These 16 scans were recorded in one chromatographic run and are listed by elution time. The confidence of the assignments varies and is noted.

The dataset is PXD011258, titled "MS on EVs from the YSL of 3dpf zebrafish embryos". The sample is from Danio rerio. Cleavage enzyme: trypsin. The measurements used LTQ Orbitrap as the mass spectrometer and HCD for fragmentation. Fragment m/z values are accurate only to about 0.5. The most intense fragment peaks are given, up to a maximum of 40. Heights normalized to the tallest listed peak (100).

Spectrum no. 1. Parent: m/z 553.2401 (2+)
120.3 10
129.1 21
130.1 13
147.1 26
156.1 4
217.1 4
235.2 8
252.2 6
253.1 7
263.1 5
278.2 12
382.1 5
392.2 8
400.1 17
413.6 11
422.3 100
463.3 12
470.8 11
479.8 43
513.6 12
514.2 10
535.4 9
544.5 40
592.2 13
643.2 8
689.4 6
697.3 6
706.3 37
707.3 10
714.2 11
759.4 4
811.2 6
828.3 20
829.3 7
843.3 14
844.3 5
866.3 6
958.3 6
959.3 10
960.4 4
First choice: FDHNEANMK (confident)
Formula: C46H68N14O16S | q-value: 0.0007 | Protein: Apolipoprotein Bb, tandem duplicate 1 isoform X1 (apobb.1, A0A8M2B7H0) | Residues: 279-287 | Precursor neutral mass: 1104.466 Da
Peak assignments: 129.1 (y1-H2O+), 147.1 (y1+), 235.2 (a2+), 263.1 (b2+), 278.2 (y2+), 382.1 (b3-H2O+), 392.2 (y3+), 400.1 (b3+), 422.3 (y7++), 463.3 (y4+), 470.8 (y8-H2O++), 479.8 (y8++), 514.2 (b4+), 544.5 (precursor-H2O++), 592.2 (y5+), 643.2 (b5+), 689.4 (y6-NH3+), 697.3 (b6-NH3+), 706.3 (y6+), 707.3 (y6+ isotope), 714.2 (b6+), 811.2 (b7-NH3+), 828.3 (b7+), 829.3 (b7+ isotope), 843.3 (y7+), 844.3 (y7+ isotope), 958.3 (y8+), 959.3 (b8+), 960.4 (b8+ isotope)

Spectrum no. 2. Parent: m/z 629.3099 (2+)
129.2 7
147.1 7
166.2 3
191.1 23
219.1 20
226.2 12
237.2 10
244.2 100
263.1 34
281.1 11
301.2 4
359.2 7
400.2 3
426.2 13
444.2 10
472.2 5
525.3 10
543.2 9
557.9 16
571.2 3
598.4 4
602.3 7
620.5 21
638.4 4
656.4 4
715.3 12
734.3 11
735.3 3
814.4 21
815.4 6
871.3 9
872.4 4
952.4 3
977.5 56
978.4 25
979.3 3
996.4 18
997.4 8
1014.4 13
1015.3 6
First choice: [+42.0106]-THYVINEDPK (probable)
Formula: C56H84N14O19 | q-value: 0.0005 | Precursor neutral mass: 1256.605 Da
Peak assignments: 129.2 (y1-H2O+), 147.1 (y1+), 226.2 (y2-H2O+), 244.2 (y2+), 263.1 (b2-H2O+), 281.1 (b2+), 359.2 (y3+), 426.2 (b3-H2O+), 444.2 (b3+), 525.3 (b4-H2O+), 543.2 (b4+), 557.9 (y9++), 602.3 (y5+), 620.5 (precursor-H2O++), 638.4 (b5-H2O+), 656.4 (b5+), 715.3 (y6+), 814.4 (y7+), 815.4 (y7+ isotope), 977.5 (y8+), 978.4 (y8+ isotope), 996.4 (b8-H2O+), 1014.4 (b8+), 1015.3 (b8+ isotope)

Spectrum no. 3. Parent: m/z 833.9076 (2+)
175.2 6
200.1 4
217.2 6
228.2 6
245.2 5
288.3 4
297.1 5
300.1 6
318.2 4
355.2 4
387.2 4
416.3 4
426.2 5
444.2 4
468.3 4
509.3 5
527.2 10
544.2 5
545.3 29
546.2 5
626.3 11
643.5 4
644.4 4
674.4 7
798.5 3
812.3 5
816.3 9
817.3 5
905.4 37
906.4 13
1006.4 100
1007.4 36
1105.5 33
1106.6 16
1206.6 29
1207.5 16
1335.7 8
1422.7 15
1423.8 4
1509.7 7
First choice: RSSETVTAC[+57.0215]EGSILR isolated at M+1 (probable)
Formula: C66H116N22O26S | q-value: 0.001 | Protein: Uncharacterized protein isoform X1 (si:ch211-226h8.14, A0AC58IF52) | Residues: 68-82 | Precursor neutral mass: 1665.801 Da (M+1 peak)
Peak assignments: 175.2 (y1+), 288.3 (y2+), 444.2 (y8-H2O++), 527.2 (y5-H2O+), 544.2 (b5-NH3+), 545.3 (y5+), 546.2 (y5+ isotope), 674.4 (y6+), 816.3 (y7-H2O+), 905.4 (y8+), 906.4 (y8+ isotope), 1006.4 (y9+), 1007.4 (y9+ isotope), 1105.5 (y10+), 1106.6 (y10+ isotope), 1206.6 (y11+), 1207.5 (y11+ isotope), 1335.7 (y12+), 1422.7 (y13+), 1423.8 (y13+ isotope), 1509.7 (y14+)

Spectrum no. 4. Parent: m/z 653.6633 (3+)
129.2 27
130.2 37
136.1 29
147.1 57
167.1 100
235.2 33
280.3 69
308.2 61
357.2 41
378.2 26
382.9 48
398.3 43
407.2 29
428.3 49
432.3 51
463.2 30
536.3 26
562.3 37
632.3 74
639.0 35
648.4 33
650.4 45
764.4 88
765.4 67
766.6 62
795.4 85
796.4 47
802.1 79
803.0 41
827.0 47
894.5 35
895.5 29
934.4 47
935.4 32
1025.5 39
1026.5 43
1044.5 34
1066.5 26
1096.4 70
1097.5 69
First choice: H[+57.0215]LVENNVAMVHDDAPLK (possible); alternatively [+57.0215]-HLVENNVAMVHDDAPLK (unlikely)
Localization is not certain.
Precursor neutral mass: 1957.968 Da
Peak assignments (top candidate): 129.2 (y1-H2O+), 147.1 (y1+), 167.1 (a1+), 308.2 (b2+), 357.2 (y3+), 382.9 (b6++), 398.3 (y7++), 407.2 (b3+), 428.3 (y4+), 432.3 (b7++), 536.3 (b4+), 632.3 (b5-H2O+), 650.4 (b5+), 764.4 (b6+), 795.4 (y7+), 796.4 (y7+ isotope), 802.1 (b14++), 894.5 (y8+), 934.4 (b8+), 935.4 (b8+ isotope), 1025.5 (y9+), 1096.4 (y10+)

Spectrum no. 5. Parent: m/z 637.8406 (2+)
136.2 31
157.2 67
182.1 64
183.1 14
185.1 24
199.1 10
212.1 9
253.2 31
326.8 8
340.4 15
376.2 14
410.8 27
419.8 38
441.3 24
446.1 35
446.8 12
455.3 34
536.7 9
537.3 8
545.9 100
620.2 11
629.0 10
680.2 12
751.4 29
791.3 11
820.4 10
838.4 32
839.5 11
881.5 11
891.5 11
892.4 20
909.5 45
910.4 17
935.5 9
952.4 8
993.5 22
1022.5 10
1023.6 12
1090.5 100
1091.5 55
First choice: ALPTDRPLASAY (confident)
Formula: C57H91N15O18 | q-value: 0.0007 | Precursor neutral mass: 1273.667 Da
Peak assignments: 136.2 (imm. Y), 157.2 (a2+), 182.1 (y1+), 185.1 (b2+), 253.2 (y2+), 376.2 (b7++), 446.8 (y8++), 545.9 (y10++), 629.0 (precursor-H2O++), 751.4 (b7+), 892.4 (y8+), 935.5 (b9+), 993.5 (y9+), 1022.5 (b10+), 1090.5 (y10+), 1091.5 (y10+ isotope)

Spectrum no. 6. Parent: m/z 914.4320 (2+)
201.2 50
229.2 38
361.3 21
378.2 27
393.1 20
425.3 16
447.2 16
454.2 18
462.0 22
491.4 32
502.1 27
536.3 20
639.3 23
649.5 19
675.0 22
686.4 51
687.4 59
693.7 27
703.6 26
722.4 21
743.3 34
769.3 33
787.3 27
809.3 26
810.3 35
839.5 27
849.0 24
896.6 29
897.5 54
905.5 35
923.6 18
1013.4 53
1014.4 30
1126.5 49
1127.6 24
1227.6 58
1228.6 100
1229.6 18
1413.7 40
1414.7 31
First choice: VEGESVTLDQ[+0.9840]YDISGSK (probable)
Formula: C77H122N18O33 | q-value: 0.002 | Protein: Calcium-transporting ATPase (atp2a1, Q642Z0) | Residues: 372-388 | Precursor neutral mass: 1826.849 Da
Peak assignments: 201.2 (a2+), 229.2 (b2+), 378.2 (y4+), 491.4 (y5+), 502.1 (b5+), 769.3 (y7+), 787.3 (a8+), 905.5 (precursor-H2O++), 1013.4 (y9+), 1014.4 (y9+ isotope), 1126.5 (y10+), 1127.6 (y10+ isotope), 1227.6 (y11+), 1413.7 (y13+), 1414.7 (y13+ isotope)

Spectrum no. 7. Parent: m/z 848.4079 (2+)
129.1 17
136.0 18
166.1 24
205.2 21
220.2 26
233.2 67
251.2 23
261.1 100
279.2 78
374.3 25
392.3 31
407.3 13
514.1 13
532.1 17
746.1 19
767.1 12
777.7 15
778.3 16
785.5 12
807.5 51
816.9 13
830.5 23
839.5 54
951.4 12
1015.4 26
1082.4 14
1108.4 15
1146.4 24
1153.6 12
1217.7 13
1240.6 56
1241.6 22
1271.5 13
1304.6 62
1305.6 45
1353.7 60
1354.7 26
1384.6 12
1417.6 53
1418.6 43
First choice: [+42.0106]-VHLSAMTENTYLM[+15.9949]K (likely)
Precursor neutral mass: 1694.801 Da
Peak assignments: 129.1 (y1-H2O+), 136.0 (imm. Y), 251.2 (a2+), 261.1 (b2-H2O+), 279.2 (b2+), 374.3 (b3-H2O+), 392.3 (b3+), 407.3 (y3+), 532.1 (b5-H2O+), 778.3 (y13++), 785.5 (y6+), 839.5 (precursor-H2O++), 1015.4 (y8+), 1108.4 (b10-H2O+), 1146.4 (y9+), 1217.7 (y10+), 1271.5 (b11-H2O+), 1304.6 (y11+), 1305.6 (y11+ isotope), 1384.6 (b12-H2O+), 1417.6 (y12+), 1418.6 (y12+ isotope)

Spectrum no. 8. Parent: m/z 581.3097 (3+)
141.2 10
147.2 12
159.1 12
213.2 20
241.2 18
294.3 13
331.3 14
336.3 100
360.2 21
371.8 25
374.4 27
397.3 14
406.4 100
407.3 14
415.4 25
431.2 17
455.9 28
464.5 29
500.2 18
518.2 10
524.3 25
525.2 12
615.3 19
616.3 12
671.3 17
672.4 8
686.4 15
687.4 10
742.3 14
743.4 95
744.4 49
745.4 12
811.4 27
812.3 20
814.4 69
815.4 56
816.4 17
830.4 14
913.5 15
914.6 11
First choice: [+26.0157]-ITAPDM[+15.9949]ASVAGAANVAIK (likely)
Precursor neutral mass: 1740.907 Da
Peak assignments: 147.2 (y1+), 213.2 (a2+), 241.2 (b2+), 294.3 (b3-H2O+), 331.3 (y3+), 336.3 (b6++), 455.9 (b9-H2O++), 500.2 (b10++), 524.3 (b5+), 615.3 (y6+), 671.3 (b6+), 672.4 (b6+ isotope), 686.4 (y7+), 742.3 (b7+), 743.4 (y8+), 744.4 (y8+ isotope), 811.4 (b8-H2O+), 814.4 (y9+), 913.5 (y10+), 914.6 (y10+ isotope)

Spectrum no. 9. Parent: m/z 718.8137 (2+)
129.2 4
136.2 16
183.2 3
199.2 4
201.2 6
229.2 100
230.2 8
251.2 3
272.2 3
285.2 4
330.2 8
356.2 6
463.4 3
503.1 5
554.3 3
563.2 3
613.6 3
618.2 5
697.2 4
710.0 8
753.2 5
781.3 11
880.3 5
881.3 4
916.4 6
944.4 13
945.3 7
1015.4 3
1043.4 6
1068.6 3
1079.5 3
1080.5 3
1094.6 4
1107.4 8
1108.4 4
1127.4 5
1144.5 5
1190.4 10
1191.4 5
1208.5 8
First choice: AFHM[+15.9949]DYYYTPL (confident)
Formula: C69H89N13O19S | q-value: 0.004 | Protein: Vitellogenin 5 precursor (vtg5, A0A8M1N6R0) | Residues: 630-640 | Precursor neutral mass: 1435.613 Da
Peak assignments: 136.2 (imm. Y), 201.2 (b2-H2O+), 229.2 (y2+), 330.2 (y3+), 356.2 (b3+), 503.1 (b4+), 554.3 (b8++), 618.2 (b5+), 710.0 (precursor-H2O++), 753.2 (a6+), 781.3 (b6+), 944.4 (b7+), 945.3 (b7+ isotope), 1079.5 (a8+), 1107.4 (b8+), 1108.4 (b8+ isotope), 1190.4 (b9-H2O+), 1191.4 (b9-H2O+ isotope), 1208.5 (b9+)

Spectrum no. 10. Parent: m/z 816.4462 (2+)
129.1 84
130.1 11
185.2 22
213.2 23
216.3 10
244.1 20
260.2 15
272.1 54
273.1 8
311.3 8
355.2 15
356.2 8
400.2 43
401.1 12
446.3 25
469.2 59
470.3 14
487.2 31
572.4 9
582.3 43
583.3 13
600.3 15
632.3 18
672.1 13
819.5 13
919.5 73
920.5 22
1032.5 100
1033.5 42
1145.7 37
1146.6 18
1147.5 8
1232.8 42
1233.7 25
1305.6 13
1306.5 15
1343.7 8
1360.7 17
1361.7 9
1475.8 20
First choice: [+57.0215]-VDQSILTGESVSVLK (possible); alternatively [+57.0215]-VDQSILTGESVSVIK (possible)
Mass alone cannot separate the I and L versions.
Precursor neutral mass: 1630.878 Da
Peak assignments (top candidate): 129.1 (a1+), 244.1 (a2+), 260.2 (y2+), 272.1 (b2+), 400.2 (b3+), 401.1 (b3+ isotope), 446.3 (y4+), 469.2 (b4-H2O+), 487.2 (b4+), 572.4 (a5+), 582.3 (b5-H2O+), 600.3 (b5+), 632.3 (y6+), 672.1 (y13-H2O++), 919.5 (y9+), 920.5 (y9+ isotope), 1032.5 (y10+), 1033.5 (y10+ isotope), 1145.7 (y11+), 1146.6 (y11+ isotope), 1232.8 (y12+), 1233.7 (y12+ isotope), 1343.7 (y13-NH3+), 1360.7 (y13+), 1361.7 (y13+ isotope), 1475.8 (y14+)

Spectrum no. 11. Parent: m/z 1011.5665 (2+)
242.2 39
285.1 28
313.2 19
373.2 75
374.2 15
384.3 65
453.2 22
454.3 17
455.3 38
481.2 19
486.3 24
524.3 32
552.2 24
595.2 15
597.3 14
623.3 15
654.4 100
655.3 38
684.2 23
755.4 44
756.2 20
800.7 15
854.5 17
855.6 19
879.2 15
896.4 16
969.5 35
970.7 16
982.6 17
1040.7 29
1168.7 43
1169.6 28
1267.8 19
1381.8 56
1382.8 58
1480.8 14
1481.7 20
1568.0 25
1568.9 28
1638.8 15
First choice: AAVAAASVNVQATITPALPEK (confident)
Formula: C89H152N24O29 | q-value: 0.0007 | Precursor neutral mass: 2021.118 Da
Peak assignments: 242.2 (b3+), 285.1 (a4+), 313.2 (b4+), 373.2 (y3+), 374.2 (y3+ isotope), 384.3 (b5+), 455.3 (b6+), 486.3 (y4+), 524.3 (b7-H2O+), 623.3 (b8-H2O+), 654.4 (y6+), 655.3 (y6+ isotope), 755.4 (y7+ or b9+), 854.5 (b10+), 855.6 (y17++), 969.5 (y9+), 970.7 (y9+ isotope), 982.6 (b11+), 1040.7 (y10+), 1168.7 (y11+), 1169.6 (y11+ isotope), 1267.8 (y12+ or b14+), 1381.8 (y13+), 1382.8 (y13+ isotope), 1480.8 (y14+), 1568.0 (y15+), 1568.9 (y15+ isotope), 1638.8 (y16+)

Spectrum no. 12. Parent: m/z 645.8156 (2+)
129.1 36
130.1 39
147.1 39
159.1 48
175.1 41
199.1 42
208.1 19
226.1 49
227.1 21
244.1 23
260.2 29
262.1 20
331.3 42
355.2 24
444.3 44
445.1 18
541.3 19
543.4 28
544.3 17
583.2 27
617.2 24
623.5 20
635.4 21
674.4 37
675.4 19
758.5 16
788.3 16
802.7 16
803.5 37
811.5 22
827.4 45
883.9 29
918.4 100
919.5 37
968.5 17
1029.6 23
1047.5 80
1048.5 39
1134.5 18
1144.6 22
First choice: [+42.0106]-NSEDEMVLALK (likely)
Precursor neutral mass: 1289.617 Da
Peak assignments: 129.1 (a1+), 130.1 (y1-NH3+), 147.1 (y1+), 226.1 (b2-H2O+), 244.1 (b2+), 260.2 (y2+), 331.3 (y3+), 355.2 (b3-H2O+), 444.3 (y4+), 445.1 (y4+ isotope), 543.4 (y5+), 617.2 (b5+), 674.4 (y6+), 675.4 (y6+ isotope), 803.5 (y7+), 918.4 (y8+), 919.5 (y8+ isotope), 1029.6 (y9-H2O+), 1047.5 (y9+), 1048.5 (y9+ isotope), 1134.5 (y10+), 1144.6 (b10+)

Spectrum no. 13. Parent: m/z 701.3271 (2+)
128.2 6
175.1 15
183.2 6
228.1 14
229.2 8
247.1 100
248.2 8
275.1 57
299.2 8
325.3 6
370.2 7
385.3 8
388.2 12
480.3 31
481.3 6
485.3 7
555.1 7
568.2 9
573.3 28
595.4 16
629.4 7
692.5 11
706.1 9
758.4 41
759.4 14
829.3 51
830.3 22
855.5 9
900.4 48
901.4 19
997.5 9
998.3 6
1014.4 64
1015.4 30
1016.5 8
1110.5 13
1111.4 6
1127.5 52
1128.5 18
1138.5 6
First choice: not identified
Precursor neutral mass: 1400.640 Da

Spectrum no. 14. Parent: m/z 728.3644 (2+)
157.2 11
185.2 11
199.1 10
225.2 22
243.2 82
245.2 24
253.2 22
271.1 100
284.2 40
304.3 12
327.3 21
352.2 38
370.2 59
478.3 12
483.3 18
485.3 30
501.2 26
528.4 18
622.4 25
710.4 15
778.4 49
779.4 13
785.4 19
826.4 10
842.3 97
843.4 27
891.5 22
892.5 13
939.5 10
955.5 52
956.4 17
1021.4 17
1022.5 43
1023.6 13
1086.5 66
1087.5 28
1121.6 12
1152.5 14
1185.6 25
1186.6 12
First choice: [+42.0106]-EVVMLGYGSM[+15.9949]IAK (possible)
Precursor neutral mass: 1454.714 Da
Peak assignments: 243.2 (a2+), 253.2 (b2-H2O+), 271.1 (b2+), 352.2 (b3-H2O+), 370.2 (b3+), 478.3 (y4+), 483.3 (b4-H2O+), 501.2 (b4+), 622.4 (y6+), 785.4 (y7+), 842.3 (y8+), 843.4 (y8+ isotope), 891.5 (b8+), 892.5 (b8+ isotope), 955.5 (y9+), 956.4 (y9+ isotope), 1086.5 (y10+), 1087.5 (y10+ isotope), 1185.6 (y11+), 1186.6 (y11+ isotope)

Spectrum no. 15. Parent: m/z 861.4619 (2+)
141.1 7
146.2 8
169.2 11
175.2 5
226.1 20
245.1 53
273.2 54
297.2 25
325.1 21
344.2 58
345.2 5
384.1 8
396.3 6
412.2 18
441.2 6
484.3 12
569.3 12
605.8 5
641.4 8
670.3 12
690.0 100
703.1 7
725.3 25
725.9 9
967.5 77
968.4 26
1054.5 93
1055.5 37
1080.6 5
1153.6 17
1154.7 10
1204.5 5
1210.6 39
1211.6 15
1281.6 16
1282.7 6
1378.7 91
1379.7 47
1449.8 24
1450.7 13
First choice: [+26.0157]-VFAPAGVSPTVMNLHR (probable)
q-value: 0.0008 | Precursor neutral mass: 1720.909 Da
Peak assignments: 175.2 (y1+), 245.1 (a2+), 273.2 (b2+), 344.2 (b3+), 441.2 (b4+), 484.3 (y8++ or a5+), 569.3 (b6+), 605.8 (y11++), 641.4 (y12++), 670.3 (y5+), 690.0 (y13++), 725.3 (y14++), 967.5 (y8+), 968.4 (y8+ isotope), 1054.5 (y9+), 1055.5 (y9+ isotope), 1153.6 (y10+), 1154.7 (y10+ isotope), 1210.6 (y11+), 1211.6 (y11+ isotope), 1281.6 (y12+), 1282.7 (y12+ isotope), 1378.7 (y13+), 1379.7 (y13+ isotope), 1449.8 (y14+), 1450.7 (y14+ isotope)

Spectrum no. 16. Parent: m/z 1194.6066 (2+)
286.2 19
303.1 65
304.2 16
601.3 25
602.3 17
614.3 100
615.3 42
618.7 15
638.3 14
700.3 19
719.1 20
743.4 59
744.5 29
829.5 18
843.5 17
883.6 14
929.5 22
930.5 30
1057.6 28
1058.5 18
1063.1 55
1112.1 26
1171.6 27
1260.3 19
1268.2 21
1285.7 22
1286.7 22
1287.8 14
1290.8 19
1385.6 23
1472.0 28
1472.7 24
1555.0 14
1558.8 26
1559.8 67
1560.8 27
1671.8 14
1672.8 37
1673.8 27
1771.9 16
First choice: FGQNGLVISSVDIQ[+0.9840]SVEPVDQR (possible); alternatively FGQNGLVISSVDIQSVEPVDQ[+0.9840]R (unlikely)
Localization is not certain.
Precursor neutral mass: 2387.199 Da
Peak assignments (top candidate): 286.2 (y2-NH3+), 303.1 (y2+), 614.3 (y5+), 615.3 (y5+ isotope), 743.4 (y6+), 744.5 (y6+ isotope), 829.5 (b8+), 929.5 (y8+), 1058.5 (y9+), 1112.1 (y21-H2O++), 1171.6 (y10+), 1385.6 (y12+), 1472.7 (y13+), 1559.8 (y14+), 1560.8 (y14+ isotope), 1672.8 (y15+), 1673.8 (y15+ isotope), 1771.9 (y16+)